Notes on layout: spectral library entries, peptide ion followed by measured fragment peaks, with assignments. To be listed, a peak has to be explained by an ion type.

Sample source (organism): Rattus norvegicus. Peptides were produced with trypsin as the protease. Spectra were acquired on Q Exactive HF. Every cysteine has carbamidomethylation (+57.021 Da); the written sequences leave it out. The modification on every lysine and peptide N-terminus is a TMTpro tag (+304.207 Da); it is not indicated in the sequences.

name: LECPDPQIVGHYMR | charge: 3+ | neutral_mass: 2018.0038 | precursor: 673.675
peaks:
110.071 <26> (immonium H)
136.076 <6> (immonium Y)
175.119 <19> (y1)
185.092 <8> (internal PD-CO)
195.088 <6> (internal GH)
198.124 <8> (internal PQ-CO)
213.087 <29> (internal PD)
226.119 <40> (internal PQ)
294.156 <5> (internal VGH)
305.214 <17> (whole tag)
339.203 <8> (internal PQI)
358.151 <6> (internal GHY)
373.117 <8> (internal CPD)
390.304 <8> (a1)
418.298 <35> (b1)
469.222 <10> (y3)
519.346 <6> (a2)
547.341 <73> (b2)
606.281 <16> (y4)
646.276 <6> (y5-NH3)
663.303 <64> (y5)
679.378 <21> (a3)
707.372 <78> (b3)
745.345 <5> (y6-NH3)
762.371 <93> (y6)
875.455 <76> (y7)
919.451 <100> (b5)
986.487 <19> (y8-NH3)
1003.514 <26> (y8)
1083.541 <10> (y9-NH3)
1100.567 <96> (y9)
1144.562 <9> (b7)
1215.594 <5> (y10)
1312.649 <5> (y11)
Certainty: 0.99

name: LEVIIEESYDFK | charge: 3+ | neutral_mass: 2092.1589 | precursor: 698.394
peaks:
120.081 <61> (immonium F)
136.076 <43> (immonium Y)
215.139 <6> (internal IE-CO)
223.108 <9> (internal SY-CO)
241.082 <5> (internal EE-H2O)
243.134 <11> (internal IE)
251.103 <7> (internal SY)
259.093 <8> (internal EE)
305.215 <15> (whole tag)
418.298 <18> (b1)
451.320 <96> (y1)
547.341 <31> (b2)
598.389 <49> (y2)
618.416 <6> (a3)
646.410 <100> (b3)
713.416 <15> (y3)
759.493 <39> (b4)
872.576 <8> (b5)
Certainty: 0.99

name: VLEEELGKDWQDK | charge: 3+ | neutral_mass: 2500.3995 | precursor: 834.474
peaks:
305.215 <9> (whole tag)
376.288 <5> (a1)
404.283 <14> (b1)
451.320 <17> (y1)
517.367 <6> (b2)
566.347 <7> (y2)
646.410 <6> (b3)
677.374 <4> (y3-NH3)
694.406 <5> (y3)
775.452 <6> (b4)
880.485 <16> (y4)
904.496 <11> (b5)
995.512 <7> (y5)
1017.582 <6> (b6)
1427.816 <3> (y6)
1484.840 <7> (y7)
1506.904 <5> (b8)
1597.922 <5> (y8)
1621.931 <19> (b9)
1726.962 <3> (y9)
1856.004 <4> (y10)
1985.050 <3> (y11)
2051.097 <12> (b12)
2098.132 <9> (y12)
2501.408 <100> (precursor)
Certainty: 0.99

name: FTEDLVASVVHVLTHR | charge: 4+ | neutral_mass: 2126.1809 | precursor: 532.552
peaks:
110.071 <17> (immonium H)
112.087 <5> (immonium R-NH3)
120.081 <17> (immonium F)
143.118 <5> (internal VA-CO)
158.092 <5> (y1-NH3)
171.113 <5> (internal VA)
175.119 <31> (y1)
201.123 <9> (internal DL-CO)
229.118 <6> (internal DL)
237.135 <8> (internal VH)
240.134 <19> (internal VAS-H2O)
255.145 <86> (y4-NH3++)
258.145 <9> (internal VAS)
305.214 <13> (whole tag)
413.225 <9> (y3)
424.288 <5> (a1)
452.283 <23> (b1)
526.309 <28> (y4)
535.320 <18> (b2-H2O)
553.330 <19> (b2)
625.378 <39> (y5)
664.362 <6> (b3-H2O)
682.373 <18> (b3)
762.436 <93> (y6)
779.387 <6> (b4-H2O)
797.399 <100> (b4)
861.505 <45> (y7)
910.484 <27> (b5)
960.573 <9> (y8)
1047.606 <27> (y9)
1100.632 <5> (y10-H2O)
1118.642 <48> (y10)
1217.711 <20> (y11)
Certainty: 0.99